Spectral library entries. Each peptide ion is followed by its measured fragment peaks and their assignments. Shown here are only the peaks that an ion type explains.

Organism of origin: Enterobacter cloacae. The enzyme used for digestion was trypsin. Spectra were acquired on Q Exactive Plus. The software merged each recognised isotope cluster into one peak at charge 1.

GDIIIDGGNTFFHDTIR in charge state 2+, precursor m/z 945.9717
1) 175.120, 202 (y1+)
2) 199.181, 73 (int. II-CO)
3) 227.176, 45 (int. II)
4) 258.146, 76 (a3+)
5) 286.140, 898 (b3+)
6) 342.204, 44 (int. DII)
7) 371.231, 142 (a4+)
8) 389.253, 127 (y3+)
9) 399.224, 397 (b4+)
10) 504.279, 59 (y4+)
11) 641.340, 136 (y5+)
12) 788.407, 163 (y6+)
13) 794.409, 34 (y14-H2O++)
14) 803.406, 48 (y14++)
15) 935.476, 241 (y7+)
16) 1036.513, 97 (y8+)
17) 1150.560, 89 (y9+)
18) 1207.589, 80 (y10+)
19) 1264.613, 780 (y11+)
20) 1362.623, 44 (y12-NH3+)
21) 1379.639, 999 (y12+)
22) 1492.715, 663 (y13+)
23) 1605.814, 34 (y14+)
24) 1890.920, 330 (precursor+)
Conf.: 99%